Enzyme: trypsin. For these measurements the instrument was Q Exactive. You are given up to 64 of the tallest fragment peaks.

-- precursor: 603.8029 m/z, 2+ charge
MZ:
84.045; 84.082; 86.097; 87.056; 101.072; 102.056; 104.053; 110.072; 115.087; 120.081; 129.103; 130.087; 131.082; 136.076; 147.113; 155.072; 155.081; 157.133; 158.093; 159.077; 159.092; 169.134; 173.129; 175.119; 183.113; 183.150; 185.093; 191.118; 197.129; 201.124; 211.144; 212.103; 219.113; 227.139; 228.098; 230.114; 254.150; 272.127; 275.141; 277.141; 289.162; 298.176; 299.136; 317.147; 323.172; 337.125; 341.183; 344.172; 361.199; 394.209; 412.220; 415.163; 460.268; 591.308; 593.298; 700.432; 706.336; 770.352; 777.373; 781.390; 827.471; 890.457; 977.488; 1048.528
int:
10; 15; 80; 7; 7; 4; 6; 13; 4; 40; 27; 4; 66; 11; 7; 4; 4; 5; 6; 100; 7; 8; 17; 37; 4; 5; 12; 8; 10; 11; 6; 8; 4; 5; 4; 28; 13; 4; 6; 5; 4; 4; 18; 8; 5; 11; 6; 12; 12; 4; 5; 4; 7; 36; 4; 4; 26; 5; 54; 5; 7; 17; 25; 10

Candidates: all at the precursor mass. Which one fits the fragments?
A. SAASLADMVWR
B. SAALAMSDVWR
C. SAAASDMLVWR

Choice A, SAASLADMVWR.

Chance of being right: 0.99
Matched peaks: immonium L/I (86.10), immonium M (104.05), a2 (131.08), y1-NH3 (158.09), b2 (159.08), immonium W (159.09), int SL-CO (173.13), y1 (175.12), int SL-H2O (183.11), int SL (201.12), b3-H2O (212.10), b3 (230.11), b4-H2O (299.14), b4 (317.15), y2-NH3 (344.17), y2 (361.20), b5-H2O (412.22), y3 (460.27), y4 (591.31), y5 (706.34), y6 (777.37), y7 (890.46), y8 (977.49), y9 (1048.53)